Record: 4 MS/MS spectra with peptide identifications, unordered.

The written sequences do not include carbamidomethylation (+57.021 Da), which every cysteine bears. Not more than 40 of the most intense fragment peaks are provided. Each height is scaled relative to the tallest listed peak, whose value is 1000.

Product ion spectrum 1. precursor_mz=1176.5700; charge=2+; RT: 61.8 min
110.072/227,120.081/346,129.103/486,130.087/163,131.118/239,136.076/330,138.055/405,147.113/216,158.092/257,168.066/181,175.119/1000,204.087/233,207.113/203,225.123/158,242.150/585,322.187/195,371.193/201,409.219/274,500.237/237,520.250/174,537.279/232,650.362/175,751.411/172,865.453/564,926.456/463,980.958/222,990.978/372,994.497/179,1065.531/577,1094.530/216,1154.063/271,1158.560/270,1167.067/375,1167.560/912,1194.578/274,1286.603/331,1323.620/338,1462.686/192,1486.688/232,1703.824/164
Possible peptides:
1. LQEEMLQREEAENTLQSFR at M+1 [highly likely]
Chemical formula: C98H159N29O36S; Explained intensity: 71%; Bonds covered: 14 of 18; Order taken from the database: L1-Q2, M5-R8
Fragment ions:
110.072/227 n/a,120.081/346 imm F,129.103/486 n/a,130.087/163 n/a,131.118/239 n/a,136.076/330 n/a,138.055/405 n/a,147.113/216 n/a,158.092/257 y1-17,168.066/181 n/a,175.119/1000 y1,204.087/233 n/a,207.113/203 n/a,225.123/158 b2-17,242.150/585 b2,322.187/195 y2,371.193/201 b3,409.219/274 y3,500.237/237 b4,520.250/174 y4-17,537.279/232 y4,650.362/175 y5,751.411/172 y6,865.453/564 y7,926.456/463 y15(2+),980.958/222 n/a,990.978/372 y16(2+),994.497/179 y8,1065.531/577 y9,1094.530/216 n/a,1154.063/271 n/a,1158.560/270 n/a,1167.067/375 p-18(2+),1167.560/912 p-17(2+),1194.578/274 y10,1286.603/331 b10,1323.620/338 y11,1462.686/192 y12-17,1486.688/232 b12,1703.824/164 y14-17

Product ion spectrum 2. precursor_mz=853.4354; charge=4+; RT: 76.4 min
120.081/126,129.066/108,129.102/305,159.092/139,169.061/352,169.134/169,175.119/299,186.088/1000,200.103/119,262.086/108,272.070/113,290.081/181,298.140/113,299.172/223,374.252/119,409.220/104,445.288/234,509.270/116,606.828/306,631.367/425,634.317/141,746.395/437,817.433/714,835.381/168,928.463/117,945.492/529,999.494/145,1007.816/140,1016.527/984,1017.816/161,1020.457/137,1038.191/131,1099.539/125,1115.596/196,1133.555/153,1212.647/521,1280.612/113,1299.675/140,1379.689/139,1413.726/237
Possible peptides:
1. GQLSDDEKFLFVDKNFINSPVAQADWAAKR at M+1 [highly likely]
Chemical formula: C154H233N41O47; Explained intensity: 81%; Bonds covered: 18 of 29; Order taken from the database: G1-Q2, S4-F9, D13-I17, A28-K29
Fragment ions:
120.081/126 imm F,129.066/108 n/a,129.102/305 n/a,159.092/139 imm W,169.061/352 b2-17,169.134/169 n/a,175.119/299 y1,186.088/1000 b2,200.103/119 AQ internal,262.086/108 n/a,272.070/113 n/a,290.081/181 n/a,298.140/113 n/a,299.172/223 b3,374.252/119 y3,409.220/104 y7(2+),445.288/234 y4,509.270/116 n/a,606.828/306 y11(2+),631.367/425 y5,634.317/141 n/a,746.395/437 y6,817.433/714 y7,835.381/168 n/a,928.463/117 y8-17,945.492/529 y8,999.494/145 y9-17,1007.816/140 n/a,1016.527/984 y9,1017.816/161 n/a,1020.457/137 b9,1038.191/131 n/a,1099.539/125 b19(2+),1115.596/196 y10,1133.555/153 b10,1212.647/521 y11,1280.612/113 b11,1299.675/140 y12,1379.689/139 b12,1413.726/237 y13

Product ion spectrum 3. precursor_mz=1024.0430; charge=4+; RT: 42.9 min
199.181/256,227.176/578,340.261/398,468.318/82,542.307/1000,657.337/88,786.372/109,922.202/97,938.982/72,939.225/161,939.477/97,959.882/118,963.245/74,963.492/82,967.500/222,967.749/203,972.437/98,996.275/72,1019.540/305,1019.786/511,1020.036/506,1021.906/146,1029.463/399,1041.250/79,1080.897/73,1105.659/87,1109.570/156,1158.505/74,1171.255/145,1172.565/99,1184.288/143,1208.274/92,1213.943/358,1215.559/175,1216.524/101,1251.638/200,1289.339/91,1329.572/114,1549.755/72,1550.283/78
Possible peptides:
1. LLLLGAGESGKSTIVKQMRILHVNGFNGEGGEEDPQAAR at M+1 [highly likely]
Chemical formula: C176H291N53O57S; Explained intensity: 76%; Bonds covered: 12 of 38; Order taken from the database: G5-A6, G7-F26, G31-E32, P35-R39
Fragment ions:
199.181/256 a2,227.176/578 b2,340.261/398 b3,468.318/82 n/a,542.307/1000 y5,657.337/88 y6,786.372/109 y7,922.202/97 n/a,938.982/72 y36(4+),939.225/161 y36(4+) iso1,939.477/97 y36(4+) iso2,959.882/118 b27(3+),963.245/74 n/a,963.492/82 n/a,967.500/222 n/a,967.749/203 n/a,972.437/98 y9,996.275/72 n/a,1019.540/305 p-17(4+),1019.786/511 p-17(4+) iso1,1020.036/506 p-17(4+) iso2,1021.906/146 b29(3+),1029.463/399 y10,1041.250/79 n/a,1080.897/73 n/a,1105.659/87 n/a,1109.570/156 n/a,1158.505/74 y11,1171.255/145 y33(3+),1172.565/99 n/a,1184.288/143 b34(3+),1208.274/92 n/a,1213.943/358 y35(3+),1215.559/175 n/a,1216.524/101 n/a,1251.638/200 y36(3+),1289.339/91 y37(3+),1329.572/114 y13,1549.755/72 n/a,1550.283/78 n/a

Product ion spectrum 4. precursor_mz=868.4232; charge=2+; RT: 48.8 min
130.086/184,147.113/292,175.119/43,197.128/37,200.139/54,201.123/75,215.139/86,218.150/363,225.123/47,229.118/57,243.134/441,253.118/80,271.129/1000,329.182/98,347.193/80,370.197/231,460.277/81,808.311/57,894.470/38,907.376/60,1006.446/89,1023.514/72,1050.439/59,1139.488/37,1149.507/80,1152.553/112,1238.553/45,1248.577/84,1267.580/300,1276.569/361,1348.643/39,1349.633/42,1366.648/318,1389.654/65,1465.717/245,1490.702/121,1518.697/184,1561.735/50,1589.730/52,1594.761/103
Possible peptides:
1. (+42.01)-VEVVDEERYDIEAK [almost certain]
Chemical formula: C75H118N18O29; Mass error: +0.4 ppm; Explained intensity: 89%; Bonds covered: 11 of 13; Order taken from the database: R8-D10
Fragment ions:
130.086/184 y1-17,147.113/292 y1,175.119/43 n/a,197.128/37 n/a,200.139/54 y2-18,201.123/75 y2-17,215.139/86 n/a,218.150/363 y2,225.123/47 n/a,229.118/57 EV internal,243.134/441 a2,253.118/80 b2-18,271.129/1000 b2,329.182/98 y3-18,347.193/80 y3,370.197/231 b3,460.277/81 y4,808.311/57 n/a,894.470/38 y7,907.376/60 n/a,1006.446/89 n/a,1023.514/72 y8,1050.439/59 n/a,1139.488/37 n/a,1149.507/80 n/a,1152.553/112 y9,1238.553/45 n/a,1248.577/84 a10,1267.580/300 y10,1276.569/361 b10,1348.643/39 y11-18,1349.633/42 y11-17,1366.648/318 y11,1389.654/65 b11,1465.717/245 y12,1490.702/121 a12,1518.697/184 b12,1561.735/50 a13,1589.730/52 b13,1594.761/103 y13

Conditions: Sampled organism(s): Homo sapiens. The digesting enzyme was trypsin. Peptide fragmentation: HCD.